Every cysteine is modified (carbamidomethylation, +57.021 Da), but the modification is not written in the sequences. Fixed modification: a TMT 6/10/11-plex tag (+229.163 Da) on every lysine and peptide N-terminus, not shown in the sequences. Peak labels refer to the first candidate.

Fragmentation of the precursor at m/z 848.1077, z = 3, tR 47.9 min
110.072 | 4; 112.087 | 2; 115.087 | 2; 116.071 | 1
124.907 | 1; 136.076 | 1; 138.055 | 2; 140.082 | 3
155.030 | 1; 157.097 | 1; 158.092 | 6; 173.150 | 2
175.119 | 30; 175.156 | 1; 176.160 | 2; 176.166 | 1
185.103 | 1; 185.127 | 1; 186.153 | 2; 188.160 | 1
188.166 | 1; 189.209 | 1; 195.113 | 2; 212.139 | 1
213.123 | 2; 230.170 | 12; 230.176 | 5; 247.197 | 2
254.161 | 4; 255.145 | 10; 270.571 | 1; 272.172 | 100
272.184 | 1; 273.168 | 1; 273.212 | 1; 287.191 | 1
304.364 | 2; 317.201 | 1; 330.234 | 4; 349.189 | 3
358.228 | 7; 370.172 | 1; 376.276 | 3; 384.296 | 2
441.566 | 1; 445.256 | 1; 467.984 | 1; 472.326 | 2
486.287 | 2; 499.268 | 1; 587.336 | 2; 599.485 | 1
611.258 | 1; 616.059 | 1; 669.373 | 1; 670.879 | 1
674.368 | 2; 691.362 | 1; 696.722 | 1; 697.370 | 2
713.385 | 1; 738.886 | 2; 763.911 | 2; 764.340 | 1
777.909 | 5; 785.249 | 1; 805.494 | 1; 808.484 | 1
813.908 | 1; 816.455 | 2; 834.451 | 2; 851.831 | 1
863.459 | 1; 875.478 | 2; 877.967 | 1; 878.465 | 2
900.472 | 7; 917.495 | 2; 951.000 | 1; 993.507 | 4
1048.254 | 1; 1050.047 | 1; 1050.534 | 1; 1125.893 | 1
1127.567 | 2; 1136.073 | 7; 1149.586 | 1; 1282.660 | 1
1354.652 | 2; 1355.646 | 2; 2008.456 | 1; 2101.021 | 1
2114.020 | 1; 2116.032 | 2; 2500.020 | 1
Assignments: 272.172 -> y2, 175.119 -> y1, 230.170 -> tag ion, 255.145 -> y2-NH3, 358.228 -> b1, 1136.073 -> b21(2+), 900.472 -> b6-NH3, 158.092 -> y1-NH3, 777.909 -> b13(2+), 254.161 -> y2-H2O, 330.234 -> a1, 993.507 -> b18(2+), 486.287 -> b2, 834.451 -> b14(2+), 917.495 -> b6, 587.336 -> b3, 674.368 -> b4, 112.087 -> immonium R-NH3, 878.465 -> b15(2+)+i, 1127.567 -> b21-NH3(2+), 195.113 -> internal PP, 1050.047 -> b19(2+), 499.268 -> b7-NH3(2+), 877.967 -> b15(2+), 157.097 -> internal VG, 713.385 -> b12(2+), 370.172 -> y3-NH3
Proposed peptide: QQTSSRPPASVGELSSSGLGDPR (high, 99%)
Calculated mass: 2541.2986 Da; Intensity explained: 67%; Backbone bonds with an ion: 13 of 22; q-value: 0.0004; Residues the ladder does not order: S5-R6, P7-G12, S16-G18, G20-D21

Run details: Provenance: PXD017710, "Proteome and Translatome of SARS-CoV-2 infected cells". The sample derives from Homo sapiens. Sample details: run type: fraction series; material: cells; fraction: 3. Cleaved with trypsin. The instrument was Q Exactive HF, and the fragmentation method was HCD.